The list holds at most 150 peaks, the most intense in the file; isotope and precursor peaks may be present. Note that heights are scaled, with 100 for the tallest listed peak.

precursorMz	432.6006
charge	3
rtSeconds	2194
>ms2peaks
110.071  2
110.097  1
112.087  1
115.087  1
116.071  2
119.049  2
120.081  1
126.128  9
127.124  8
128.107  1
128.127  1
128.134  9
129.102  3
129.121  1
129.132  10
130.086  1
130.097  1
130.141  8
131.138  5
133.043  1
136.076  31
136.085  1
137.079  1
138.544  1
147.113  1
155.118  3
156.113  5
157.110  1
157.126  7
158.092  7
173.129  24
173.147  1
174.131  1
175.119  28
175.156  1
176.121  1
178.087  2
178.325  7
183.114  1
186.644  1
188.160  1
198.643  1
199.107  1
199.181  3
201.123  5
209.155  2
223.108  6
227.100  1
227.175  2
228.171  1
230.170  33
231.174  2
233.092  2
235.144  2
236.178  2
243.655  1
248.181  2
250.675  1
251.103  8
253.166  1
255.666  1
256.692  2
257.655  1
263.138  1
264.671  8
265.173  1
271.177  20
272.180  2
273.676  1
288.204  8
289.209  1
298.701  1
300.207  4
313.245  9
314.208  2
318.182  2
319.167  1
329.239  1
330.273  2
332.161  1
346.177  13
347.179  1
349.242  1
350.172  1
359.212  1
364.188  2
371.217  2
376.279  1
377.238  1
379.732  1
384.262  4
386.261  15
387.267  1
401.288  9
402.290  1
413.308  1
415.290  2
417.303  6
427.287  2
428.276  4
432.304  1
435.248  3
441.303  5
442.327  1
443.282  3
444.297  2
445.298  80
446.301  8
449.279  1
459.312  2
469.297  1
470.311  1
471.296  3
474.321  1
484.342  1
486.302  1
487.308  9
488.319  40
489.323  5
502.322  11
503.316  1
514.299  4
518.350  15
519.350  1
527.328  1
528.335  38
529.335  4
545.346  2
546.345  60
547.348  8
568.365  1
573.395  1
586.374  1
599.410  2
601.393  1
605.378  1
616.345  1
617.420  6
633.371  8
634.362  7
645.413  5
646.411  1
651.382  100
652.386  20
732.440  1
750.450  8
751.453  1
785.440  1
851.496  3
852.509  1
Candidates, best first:
- SK(tmt)TVYSILR (confident)
Modifications: a TMT 6/10/11-plex tag on K2 | Bonds covered: 7 of 8 | Species: Homo sapiens | Observed mass: 1294.780 Da | Order not shown by the fragments: S1-K2
Peak assignments: Imm-R-NH3 = 112.087; reporter ion = 126.128; reporter ion = 127.124; reporter ion = 128.127; reporter ion = 128.134; reporter ion = 129.132; reporter ion = 130.141; reporter ion = 131.138; Imm-Y = 136.076; Imm-Y iso1 = 137.079; y1-H2O = 157.110; y1-NH3 = 158.092; int. TV-CO = 173.129; int. TV-CO iso1 = 174.131; y1 = 175.119; y1 iso1 = 176.121; int. TV-H2O = 183.114; int. IL-CO = 199.181; int. TV = 201.123; int. YS-CO = 223.108; int. IL = 227.175; tag ion = 230.170; tag ion iso1 = 231.174; int. YS-H2O = 233.092; int. VY-CO = 235.144; int. YS = 251.103; int. VY = 263.138; b3-H2O^2 = 264.671; b3-H2O^2 iso1 = 265.173; y2-NH3 = 271.177; y2-NH3 iso1 = 272.180; b3^2 = 273.676; y2 = 288.204; y2 iso1 = 289.209; b4-H2O^2 = 314.208; int. VYS-H2O = 332.161; int. TVY-H2O = 346.177; int. TVY-H2O iso1 = 347.179; int. VYS = 350.172; int. TVY = 364.188; y3-NH3 = 384.262; y3 = 401.288; y3 iso1 = 402.290; a2 = 417.303; b2-H2O = 427.287; int. K(tmt)T-H2O = 441.303; b2 = 445.298; b2 iso1 = 446.301; int. K(tmt)T = 459.312; y4-H2O = 470.311; y4-NH3 = 471.296; y4 = 488.319; y4 iso1 = 489.323; a3 = 518.350; a3 iso1 = 519.350; b3-H2O = 528.335; b3-H2O iso1 = 529.335; b3 = 546.345; b3 iso1 = 547.348; a4 = 617.420; y5-H2O = 633.371; y5-NH3 = 634.362; b4 = 645.413; b4 iso1 = 646.411; y5 = 651.382; y5 iso1 = 652.386; y6-H2O = 732.440; y6 = 750.450; y6 iso1 = 751.453; y7 = 851.496

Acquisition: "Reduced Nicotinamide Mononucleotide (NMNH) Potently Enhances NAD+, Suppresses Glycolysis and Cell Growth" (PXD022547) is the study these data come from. The sample was prepared from Homo sapiens. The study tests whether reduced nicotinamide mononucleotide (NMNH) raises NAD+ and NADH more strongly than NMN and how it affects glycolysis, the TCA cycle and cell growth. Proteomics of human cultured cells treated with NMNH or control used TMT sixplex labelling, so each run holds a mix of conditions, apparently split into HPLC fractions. Conditions of this sample: material: cultured cells. The sample was digested using trypsin. Fragmentation: HCD; instrument: Orbitrap Fusion Lumos.